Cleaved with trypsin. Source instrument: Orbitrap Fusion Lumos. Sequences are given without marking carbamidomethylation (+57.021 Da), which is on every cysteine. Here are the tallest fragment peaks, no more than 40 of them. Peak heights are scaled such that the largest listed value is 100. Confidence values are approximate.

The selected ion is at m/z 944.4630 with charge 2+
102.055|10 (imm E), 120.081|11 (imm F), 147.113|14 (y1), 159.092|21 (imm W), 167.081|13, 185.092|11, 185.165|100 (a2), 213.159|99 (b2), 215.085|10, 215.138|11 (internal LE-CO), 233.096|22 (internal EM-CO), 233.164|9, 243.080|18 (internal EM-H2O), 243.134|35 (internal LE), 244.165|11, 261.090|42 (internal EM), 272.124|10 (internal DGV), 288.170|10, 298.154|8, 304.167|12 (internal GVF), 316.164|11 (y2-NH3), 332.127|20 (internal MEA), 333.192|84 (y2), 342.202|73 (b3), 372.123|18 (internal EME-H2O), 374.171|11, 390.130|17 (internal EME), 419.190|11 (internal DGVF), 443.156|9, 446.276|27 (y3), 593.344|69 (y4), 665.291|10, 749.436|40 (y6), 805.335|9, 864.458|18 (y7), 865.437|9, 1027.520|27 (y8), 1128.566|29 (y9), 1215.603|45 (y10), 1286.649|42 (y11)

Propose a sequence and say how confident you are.
VLEMEASTYDGVFIWK (prob. 99%)